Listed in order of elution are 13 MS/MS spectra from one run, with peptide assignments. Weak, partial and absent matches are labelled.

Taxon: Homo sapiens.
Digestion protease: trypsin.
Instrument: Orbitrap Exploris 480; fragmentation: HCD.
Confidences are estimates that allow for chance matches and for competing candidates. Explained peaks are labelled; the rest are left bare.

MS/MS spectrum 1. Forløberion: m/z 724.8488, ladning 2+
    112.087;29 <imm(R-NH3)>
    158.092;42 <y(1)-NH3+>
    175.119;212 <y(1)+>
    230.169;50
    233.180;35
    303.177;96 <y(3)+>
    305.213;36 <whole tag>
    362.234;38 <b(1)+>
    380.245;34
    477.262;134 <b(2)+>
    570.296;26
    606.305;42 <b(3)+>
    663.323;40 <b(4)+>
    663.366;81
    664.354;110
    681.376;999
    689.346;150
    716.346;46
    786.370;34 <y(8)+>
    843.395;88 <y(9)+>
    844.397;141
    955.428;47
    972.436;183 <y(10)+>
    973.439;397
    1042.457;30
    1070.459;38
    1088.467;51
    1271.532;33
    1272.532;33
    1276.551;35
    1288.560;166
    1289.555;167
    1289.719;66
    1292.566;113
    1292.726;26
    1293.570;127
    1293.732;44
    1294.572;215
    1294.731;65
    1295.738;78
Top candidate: (+304.21)-GDEGPP(+15.99)GSEGAR
Confidence: 70%

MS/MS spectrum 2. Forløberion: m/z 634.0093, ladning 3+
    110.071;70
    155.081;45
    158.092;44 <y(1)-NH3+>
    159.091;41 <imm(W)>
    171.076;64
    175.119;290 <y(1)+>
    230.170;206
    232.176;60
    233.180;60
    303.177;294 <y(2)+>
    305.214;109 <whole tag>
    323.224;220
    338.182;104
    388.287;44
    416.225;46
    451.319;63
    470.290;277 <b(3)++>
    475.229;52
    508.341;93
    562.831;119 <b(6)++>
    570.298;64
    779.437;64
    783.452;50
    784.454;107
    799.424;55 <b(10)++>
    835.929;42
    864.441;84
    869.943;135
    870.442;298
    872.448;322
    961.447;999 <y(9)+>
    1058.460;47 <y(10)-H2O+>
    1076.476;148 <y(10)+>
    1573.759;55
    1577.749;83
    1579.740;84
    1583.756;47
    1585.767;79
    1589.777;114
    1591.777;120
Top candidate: (+304.21)-SK(+304.21)DGGAWGTEQR
Confidence: 80%

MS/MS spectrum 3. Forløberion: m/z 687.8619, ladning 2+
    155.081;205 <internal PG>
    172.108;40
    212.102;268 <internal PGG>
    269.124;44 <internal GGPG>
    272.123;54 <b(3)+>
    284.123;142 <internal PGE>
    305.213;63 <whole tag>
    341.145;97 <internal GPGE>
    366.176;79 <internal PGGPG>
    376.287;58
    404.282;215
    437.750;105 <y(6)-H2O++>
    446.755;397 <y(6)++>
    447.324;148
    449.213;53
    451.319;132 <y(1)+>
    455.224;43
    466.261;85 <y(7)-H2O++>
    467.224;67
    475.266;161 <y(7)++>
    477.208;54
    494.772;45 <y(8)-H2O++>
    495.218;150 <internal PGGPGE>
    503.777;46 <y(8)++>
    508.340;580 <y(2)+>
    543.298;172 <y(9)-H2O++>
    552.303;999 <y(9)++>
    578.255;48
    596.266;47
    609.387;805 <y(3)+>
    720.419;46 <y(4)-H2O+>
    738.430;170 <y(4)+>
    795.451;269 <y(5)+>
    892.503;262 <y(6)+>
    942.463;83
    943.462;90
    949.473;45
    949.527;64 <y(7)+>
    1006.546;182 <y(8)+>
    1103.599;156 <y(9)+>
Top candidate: DGVPGGPGETGK(+304.21)
Confidence: 99%
Calculated monoisotopic mass: 1373.7111 Da | Backbone bonds with an ion: 9 of 11

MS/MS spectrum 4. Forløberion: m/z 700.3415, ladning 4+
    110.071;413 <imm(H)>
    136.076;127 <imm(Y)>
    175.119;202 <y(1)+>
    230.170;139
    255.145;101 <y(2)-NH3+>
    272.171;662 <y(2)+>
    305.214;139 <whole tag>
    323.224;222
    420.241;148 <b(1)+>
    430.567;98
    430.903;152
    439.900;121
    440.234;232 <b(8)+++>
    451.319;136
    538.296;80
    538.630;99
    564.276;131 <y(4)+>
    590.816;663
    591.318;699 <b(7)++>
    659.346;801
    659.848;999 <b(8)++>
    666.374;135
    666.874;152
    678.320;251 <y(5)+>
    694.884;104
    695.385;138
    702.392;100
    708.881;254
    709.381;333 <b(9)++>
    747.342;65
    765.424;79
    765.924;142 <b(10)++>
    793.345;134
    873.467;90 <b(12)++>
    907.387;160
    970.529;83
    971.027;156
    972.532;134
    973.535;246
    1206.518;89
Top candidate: (+304.21)-DQ(+0.98)TIRFDHVITNM(+15.99)NNNYEPR
Confidence: 45%
Other contenders: (+304.21)-DQTIRFDHVITNM(+15.99)NN(+0.98)NYEPR - 30%; (+304.21)-DQTIRFDHVITN(+0.98)M(+15.99)NNNYEPR - 15%
Same sequence; the site is what is uncertain.

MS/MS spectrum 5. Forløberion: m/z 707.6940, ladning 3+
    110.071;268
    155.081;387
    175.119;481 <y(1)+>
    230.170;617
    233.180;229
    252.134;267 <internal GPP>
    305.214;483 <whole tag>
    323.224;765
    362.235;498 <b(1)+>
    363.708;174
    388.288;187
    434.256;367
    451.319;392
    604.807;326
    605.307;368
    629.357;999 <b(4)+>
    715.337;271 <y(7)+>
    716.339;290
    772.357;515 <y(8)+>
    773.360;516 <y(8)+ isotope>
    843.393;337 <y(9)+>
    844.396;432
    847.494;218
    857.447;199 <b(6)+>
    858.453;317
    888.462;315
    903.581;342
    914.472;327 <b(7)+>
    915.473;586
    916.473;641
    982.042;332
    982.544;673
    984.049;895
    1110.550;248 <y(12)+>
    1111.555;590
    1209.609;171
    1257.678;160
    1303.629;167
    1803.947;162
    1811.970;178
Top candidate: (+304.21)-GPP(+15.99)GPMGPPGLAGPP(+15.99)GESGR
Confidence: 35%

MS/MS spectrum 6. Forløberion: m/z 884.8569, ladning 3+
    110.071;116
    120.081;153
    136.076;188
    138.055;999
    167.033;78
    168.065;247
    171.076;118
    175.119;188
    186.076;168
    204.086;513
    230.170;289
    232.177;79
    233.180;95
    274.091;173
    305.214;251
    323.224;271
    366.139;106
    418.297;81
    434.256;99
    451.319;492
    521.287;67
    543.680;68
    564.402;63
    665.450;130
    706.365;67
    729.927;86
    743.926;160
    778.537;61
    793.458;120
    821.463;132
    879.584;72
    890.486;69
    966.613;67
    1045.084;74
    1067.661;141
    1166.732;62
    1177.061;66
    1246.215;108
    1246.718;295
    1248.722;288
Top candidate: unknown

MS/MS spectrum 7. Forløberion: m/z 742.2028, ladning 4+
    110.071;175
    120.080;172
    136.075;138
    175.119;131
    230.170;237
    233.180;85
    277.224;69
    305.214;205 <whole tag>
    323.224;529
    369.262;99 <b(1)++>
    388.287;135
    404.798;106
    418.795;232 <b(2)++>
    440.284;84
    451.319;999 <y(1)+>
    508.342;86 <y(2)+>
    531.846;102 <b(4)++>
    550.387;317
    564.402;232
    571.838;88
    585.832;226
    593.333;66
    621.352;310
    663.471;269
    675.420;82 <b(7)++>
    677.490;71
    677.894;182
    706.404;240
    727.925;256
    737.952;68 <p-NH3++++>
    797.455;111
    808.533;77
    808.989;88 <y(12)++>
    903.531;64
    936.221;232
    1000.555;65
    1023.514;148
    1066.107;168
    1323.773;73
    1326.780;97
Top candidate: (+304.21)-K(+304.21)VPQ(+0.98)VSTPTLVEVSRNLGK(+304.21)
Confidence: 75%

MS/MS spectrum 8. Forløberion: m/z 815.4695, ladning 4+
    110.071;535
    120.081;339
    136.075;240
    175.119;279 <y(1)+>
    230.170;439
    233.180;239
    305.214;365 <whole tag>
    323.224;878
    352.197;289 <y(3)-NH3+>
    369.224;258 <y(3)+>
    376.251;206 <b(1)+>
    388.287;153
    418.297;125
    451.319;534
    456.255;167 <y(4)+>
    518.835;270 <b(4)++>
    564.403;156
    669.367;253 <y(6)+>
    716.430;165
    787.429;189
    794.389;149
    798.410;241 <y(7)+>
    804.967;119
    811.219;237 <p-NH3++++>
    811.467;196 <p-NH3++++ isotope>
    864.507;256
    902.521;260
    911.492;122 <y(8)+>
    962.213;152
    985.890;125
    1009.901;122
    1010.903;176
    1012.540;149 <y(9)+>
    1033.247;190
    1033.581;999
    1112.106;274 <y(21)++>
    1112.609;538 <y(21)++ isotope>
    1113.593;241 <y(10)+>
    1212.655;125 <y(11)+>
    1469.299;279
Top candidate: (+304.21)-ALK(+304.21)DTLTSRPAQGVVTTLENVSPPR
Confidence: 90%
Calculated monoisotopic mass: 3257.8593 Da | Backbone bonds with an ion: 11 of 24

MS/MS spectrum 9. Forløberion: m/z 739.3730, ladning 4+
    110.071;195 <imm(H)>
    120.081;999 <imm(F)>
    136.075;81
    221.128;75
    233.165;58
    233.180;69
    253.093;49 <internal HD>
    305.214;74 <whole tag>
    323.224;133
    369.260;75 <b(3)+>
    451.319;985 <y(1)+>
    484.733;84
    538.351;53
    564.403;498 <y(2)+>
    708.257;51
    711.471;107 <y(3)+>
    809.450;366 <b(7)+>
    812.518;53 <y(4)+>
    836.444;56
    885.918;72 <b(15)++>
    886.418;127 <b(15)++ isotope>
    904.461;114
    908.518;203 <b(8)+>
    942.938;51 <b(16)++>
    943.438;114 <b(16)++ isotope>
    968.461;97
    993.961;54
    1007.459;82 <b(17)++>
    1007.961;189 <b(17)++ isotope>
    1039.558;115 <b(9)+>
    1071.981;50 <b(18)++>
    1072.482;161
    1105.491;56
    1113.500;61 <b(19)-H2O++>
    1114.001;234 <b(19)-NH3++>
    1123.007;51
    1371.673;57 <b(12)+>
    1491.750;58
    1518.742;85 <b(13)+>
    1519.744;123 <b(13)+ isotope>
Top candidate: LVRPEVDVMC(+57.02)TAFHDNEETFLK(+304.21)
Confidence: 99%
Calculated monoisotopic mass: 2953.4639 Da | Backbone bonds with an ion: 13 of 21

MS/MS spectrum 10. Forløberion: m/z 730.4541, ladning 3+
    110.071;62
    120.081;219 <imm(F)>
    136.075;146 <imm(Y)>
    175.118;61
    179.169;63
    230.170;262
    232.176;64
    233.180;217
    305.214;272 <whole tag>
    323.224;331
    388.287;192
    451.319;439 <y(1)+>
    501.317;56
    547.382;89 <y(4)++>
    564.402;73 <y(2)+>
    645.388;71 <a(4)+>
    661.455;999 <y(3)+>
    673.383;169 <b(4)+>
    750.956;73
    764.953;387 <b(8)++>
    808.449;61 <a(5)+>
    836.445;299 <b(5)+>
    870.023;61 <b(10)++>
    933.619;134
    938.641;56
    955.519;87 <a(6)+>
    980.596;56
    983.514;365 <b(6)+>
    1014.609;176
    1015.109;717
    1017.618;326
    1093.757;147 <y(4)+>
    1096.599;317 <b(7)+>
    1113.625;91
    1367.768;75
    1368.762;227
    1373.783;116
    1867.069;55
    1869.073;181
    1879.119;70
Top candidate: (+304.21)-Q(-17.03)SGLYFIK(+304.21)PLK(+304.21)
Confidence: 70%

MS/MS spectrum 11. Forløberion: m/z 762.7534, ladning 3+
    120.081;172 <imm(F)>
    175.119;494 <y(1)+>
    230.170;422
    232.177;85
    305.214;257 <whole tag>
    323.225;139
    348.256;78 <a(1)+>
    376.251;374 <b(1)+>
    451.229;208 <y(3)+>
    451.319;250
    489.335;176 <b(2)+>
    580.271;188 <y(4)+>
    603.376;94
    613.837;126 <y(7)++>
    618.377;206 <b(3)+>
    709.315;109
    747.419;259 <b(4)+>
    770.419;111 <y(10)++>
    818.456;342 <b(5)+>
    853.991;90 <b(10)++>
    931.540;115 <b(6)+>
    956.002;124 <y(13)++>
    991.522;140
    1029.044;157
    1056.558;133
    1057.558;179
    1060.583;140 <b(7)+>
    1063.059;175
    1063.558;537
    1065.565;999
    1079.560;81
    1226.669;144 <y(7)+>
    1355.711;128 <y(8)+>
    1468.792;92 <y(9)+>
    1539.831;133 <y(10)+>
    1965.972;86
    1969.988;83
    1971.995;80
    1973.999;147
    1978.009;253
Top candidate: (+304.21)-ALEEALEAK(+304.21)E(+14.02)EFER
Confidence: 60%

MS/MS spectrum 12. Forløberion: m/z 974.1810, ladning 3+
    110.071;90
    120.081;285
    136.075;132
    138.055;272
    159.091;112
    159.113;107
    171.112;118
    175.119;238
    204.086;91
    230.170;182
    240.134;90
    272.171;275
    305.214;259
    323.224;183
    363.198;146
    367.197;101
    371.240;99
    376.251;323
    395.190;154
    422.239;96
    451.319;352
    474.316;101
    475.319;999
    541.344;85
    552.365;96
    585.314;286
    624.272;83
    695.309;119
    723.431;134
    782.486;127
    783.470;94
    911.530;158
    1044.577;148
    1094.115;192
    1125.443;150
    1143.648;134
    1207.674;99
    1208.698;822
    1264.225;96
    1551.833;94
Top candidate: none found

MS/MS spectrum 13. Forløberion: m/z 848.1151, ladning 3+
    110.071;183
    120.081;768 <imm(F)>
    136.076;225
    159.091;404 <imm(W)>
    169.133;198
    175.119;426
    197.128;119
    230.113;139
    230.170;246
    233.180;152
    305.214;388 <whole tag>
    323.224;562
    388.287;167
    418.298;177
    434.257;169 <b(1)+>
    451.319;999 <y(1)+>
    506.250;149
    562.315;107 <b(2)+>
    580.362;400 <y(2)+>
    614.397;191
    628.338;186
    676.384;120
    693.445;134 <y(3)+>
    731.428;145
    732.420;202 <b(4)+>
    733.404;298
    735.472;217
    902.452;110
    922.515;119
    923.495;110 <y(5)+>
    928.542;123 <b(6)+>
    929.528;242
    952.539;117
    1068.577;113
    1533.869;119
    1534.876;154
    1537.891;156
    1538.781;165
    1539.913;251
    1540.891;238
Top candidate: (+304.21)-EQLGPVTQEFWDN(+0.98)LEK(+304.21)
Confidence: 35%
Other contenders: (+304.21)-EQLGPVTQ(+0.98)EFWDNLEK(+304.21) - 25%; (+304.21)-EQ(+0.98)LGPVTQEFWDNLEK(+304.21) - 15%; (+304.21)-EQLGPVTQEFWDNLEK(+304.21) picked at isotope +1 - 5%